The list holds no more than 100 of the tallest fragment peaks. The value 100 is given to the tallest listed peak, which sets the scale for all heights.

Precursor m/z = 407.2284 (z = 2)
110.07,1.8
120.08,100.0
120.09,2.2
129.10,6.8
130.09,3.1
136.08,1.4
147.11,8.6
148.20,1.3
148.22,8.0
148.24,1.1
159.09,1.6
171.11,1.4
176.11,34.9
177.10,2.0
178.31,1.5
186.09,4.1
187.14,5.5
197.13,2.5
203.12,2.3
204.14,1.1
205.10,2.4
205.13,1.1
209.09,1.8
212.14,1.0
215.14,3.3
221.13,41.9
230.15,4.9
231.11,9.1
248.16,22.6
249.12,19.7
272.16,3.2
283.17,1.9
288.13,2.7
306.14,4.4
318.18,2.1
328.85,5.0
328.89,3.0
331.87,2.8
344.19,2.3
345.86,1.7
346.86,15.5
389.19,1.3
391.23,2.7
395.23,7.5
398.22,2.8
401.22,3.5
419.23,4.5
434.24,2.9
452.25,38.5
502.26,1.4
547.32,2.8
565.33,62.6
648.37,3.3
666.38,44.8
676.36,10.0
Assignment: FTIGFTK
Match confidence: 99%
Modified residues: none
Molecular formula: C40H60N8O10
Precursor error: -1.2 ppm
Intensity explained: 80%
Bond coverage: 6 of 6
Protein's organism: Rhodotorula toruloides
Peptide ends: one end was not made by the enzyme
Order not fixed by the main ion series: none
What each peak is:
147.11: y1
248.16: y2
395.23: y3
452.25: y4
565.33: y5
283.17: y5++
666.38: y6
249.12: b2
419.23: b4
129.10: y1-H2O
130.09: y1-NH3
230.15: y2-H2O
434.24: y4-H2O
547.32: y5-H2O
648.37: y6-H2O
231.11: b2-H2O
344.19: b3-H2O
401.22: b4-H2O
221.13: a2
391.23: a4
398.22: prec-H2O++
171.11: int. IG
177.10: int. GF-CO
187.14: int. TI-CO
197.13: int. TI-H2O
205.10: int. GF
215.14: int. TI
272.16: int. TIG
288.13: int. GFT-H2O
306.14: int. GFT
318.18: int. IGF
120.08: imm(F)

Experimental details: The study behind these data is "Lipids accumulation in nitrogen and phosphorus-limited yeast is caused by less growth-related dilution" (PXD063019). Species in the dataset: Yarrowia lipolytica and Rhodotorula toruloides. Experimental condition: strain: IFO0880; material: cells; method: label-free data-dependent acquisition, Orbitrap Fusion Lumos. Proteolytic enzyme: trypsin. MS/MS fragmentation: HCD.